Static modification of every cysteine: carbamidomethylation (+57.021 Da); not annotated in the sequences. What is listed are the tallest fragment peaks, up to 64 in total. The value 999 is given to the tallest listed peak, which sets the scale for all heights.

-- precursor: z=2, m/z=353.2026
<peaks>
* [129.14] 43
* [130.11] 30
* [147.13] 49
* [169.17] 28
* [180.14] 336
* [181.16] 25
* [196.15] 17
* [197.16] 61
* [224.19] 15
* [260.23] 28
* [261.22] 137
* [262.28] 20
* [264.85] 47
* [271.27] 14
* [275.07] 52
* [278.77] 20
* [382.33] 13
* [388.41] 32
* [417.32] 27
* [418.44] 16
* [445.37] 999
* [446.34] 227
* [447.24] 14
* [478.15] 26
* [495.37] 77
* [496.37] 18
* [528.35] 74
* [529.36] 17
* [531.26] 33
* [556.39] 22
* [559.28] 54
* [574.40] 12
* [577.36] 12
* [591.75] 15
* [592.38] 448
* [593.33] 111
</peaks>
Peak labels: y(1) +K = 147.13 | y(2) +L = 260.23 | y(4) +GA = 388.41 | y(5) +G = 445.37 | y(6) +M(ox) = 592.38 | b(2) +IM(ox) = 261.22 | b(6) = 559.28 | y(1)-H2O = 129.14 | y(6) iso1 = 593.33
Ranked matches: {"IM(ox)GGALK": "99%"}
Matched intensity: 60% | Observed mass: 704.391 Da

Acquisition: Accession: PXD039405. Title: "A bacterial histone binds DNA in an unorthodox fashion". Recorded for this sample: organism: Bdellovibrio bacteriovorus; material: cells; extract: sucrose gradient top fraction (soluble cytosolic proteins); method: LTQ Orbitrap Velos, CID, 120 min stepped gradient. The protease used was trypsin. Fragmented by CID. Low-resolution MS/MS; allow 0.5 m/z on fragment masses.